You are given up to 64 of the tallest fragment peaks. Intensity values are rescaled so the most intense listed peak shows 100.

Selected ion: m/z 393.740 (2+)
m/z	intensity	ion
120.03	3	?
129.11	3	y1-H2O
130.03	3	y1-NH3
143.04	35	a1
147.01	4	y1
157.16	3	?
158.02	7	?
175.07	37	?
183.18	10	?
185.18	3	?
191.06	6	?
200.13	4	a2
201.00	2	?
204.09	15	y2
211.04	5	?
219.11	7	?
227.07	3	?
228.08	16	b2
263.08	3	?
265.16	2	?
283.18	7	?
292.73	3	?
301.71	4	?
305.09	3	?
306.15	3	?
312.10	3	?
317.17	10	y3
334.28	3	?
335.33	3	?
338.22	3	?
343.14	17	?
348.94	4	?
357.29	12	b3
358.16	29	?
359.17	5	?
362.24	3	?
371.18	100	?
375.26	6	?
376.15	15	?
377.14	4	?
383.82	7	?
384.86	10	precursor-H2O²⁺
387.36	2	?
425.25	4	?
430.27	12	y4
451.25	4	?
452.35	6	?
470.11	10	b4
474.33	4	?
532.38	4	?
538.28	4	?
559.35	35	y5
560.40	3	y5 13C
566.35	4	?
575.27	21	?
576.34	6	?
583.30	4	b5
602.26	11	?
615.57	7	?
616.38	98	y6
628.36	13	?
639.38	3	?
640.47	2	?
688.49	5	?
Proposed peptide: [Carbamidomethyl]-LGELLGK
P(correct): 0.75
Close rivals: -
Neutral mass: 785.465 Da

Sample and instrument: Species: Bacillus subtilis subsp. subtilis str. 168. Experimental condition: strain: 168 trp+; material: cells; extract: trypsin digest; method: LTQ Orbitrap Elite, CID. Enzymatic digestion was performed using trypsin. Fragmentation by CID. Fragment tolerance: 0.5 m/z.